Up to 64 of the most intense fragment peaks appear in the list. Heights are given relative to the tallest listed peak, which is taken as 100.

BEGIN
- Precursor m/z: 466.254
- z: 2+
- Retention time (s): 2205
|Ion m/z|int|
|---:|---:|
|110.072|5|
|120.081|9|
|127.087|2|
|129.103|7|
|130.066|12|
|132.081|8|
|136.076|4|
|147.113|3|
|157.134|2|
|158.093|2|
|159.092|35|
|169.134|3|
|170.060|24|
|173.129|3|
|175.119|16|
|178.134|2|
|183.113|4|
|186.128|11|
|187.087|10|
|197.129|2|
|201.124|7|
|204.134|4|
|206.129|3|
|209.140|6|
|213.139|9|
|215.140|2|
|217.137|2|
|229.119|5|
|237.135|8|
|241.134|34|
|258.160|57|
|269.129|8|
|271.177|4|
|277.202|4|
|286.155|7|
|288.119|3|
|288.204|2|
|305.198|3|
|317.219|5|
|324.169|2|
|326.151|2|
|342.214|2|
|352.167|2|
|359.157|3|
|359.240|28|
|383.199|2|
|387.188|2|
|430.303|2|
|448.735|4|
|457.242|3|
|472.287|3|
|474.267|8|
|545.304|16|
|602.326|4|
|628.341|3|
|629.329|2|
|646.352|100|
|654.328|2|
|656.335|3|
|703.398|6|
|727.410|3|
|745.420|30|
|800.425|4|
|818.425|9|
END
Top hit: WVTADALR [0.99]
Mods: none | Chemical formula: C42H66N12O12 | Monoisotopic mass: 930.4923 Da | Intensity explained: 58% | Bond coverage: 7 of 7 | Precursor neutral mass: 930.493 Da | Residues whose order the peaks leave open: none
Assignments:
158.093 y1-NH3
159.092 imm W
173.129 internal-VT-CO
175.119 y1
183.113 internal-VT-H2O
201.124 internal-VT
258.160 a2
271.177 y2-NH3
286.155 b2
288.119 internal-TAD
288.204 y2
342.214 y3-NH3
359.157 internal-TADA
359.240 y3
387.188 internal-VTAD
474.267 y4
545.304 y5
628.341 y6-H2O
629.329 y6-NH3
646.352 y6
727.410 y7-H2O
745.420 y7

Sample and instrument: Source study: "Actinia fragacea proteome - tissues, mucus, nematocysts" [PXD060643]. In terms of species, the sample is from Actinia fragacea. Sample conditions: extract: SDT buffer protein extract, trypsin digest. The peptides come from proteins digested with trypsin. Fragmentation: HCD; instrument: Q Exactive HF.